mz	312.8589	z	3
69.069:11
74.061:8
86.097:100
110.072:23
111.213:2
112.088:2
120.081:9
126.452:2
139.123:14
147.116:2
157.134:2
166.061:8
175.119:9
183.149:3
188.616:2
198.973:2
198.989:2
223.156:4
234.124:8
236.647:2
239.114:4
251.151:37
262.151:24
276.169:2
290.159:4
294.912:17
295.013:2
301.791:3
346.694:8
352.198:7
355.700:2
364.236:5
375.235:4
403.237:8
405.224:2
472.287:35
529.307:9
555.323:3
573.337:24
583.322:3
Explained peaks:
y1+	175.119
y2+	262.151
y3+	375.235
y4+	472.287
y4++	236.647
y5+	573.337
y6++	355.700
b3+	364.236
y5-H2O+	555.323
y6-H2O++	346.694
y7-H2O++	403.237
internal LH-CO	223.156
internal HT	239.114
internal LH	251.151
internal LHT	352.198
imm. T	74.061
imm. L/I	86.097
imm. H	110.072
imm. R-NH3	112.088
Sequence: ILHTPISR
Match probability: 99%
Bond coverage: 6 of 7
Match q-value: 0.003
From protein: Isocitrate dehydrogenase [NAD] subunit 1, mitochondrial (SMACR_01458, A0A8S8ZN47)
Protein positions: 116-123
Species: Sordaria macrospora
Precursor neutral mass: 935.555 Da
Cleavage: one end was not made by the enzyme
Residues the ladder does not order: none

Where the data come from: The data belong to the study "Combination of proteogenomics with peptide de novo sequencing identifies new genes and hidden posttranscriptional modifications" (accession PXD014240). Sample from Sordaria macrospora. Experimental condition: strain: R19027 (wild type); genotype: wild type; genome: PRJNA391581; material: mycelium; time: 7 days; medium: BMM liquid medium; method: trypsin digestion, pH 8. Digestion of the proteins employed trypsin.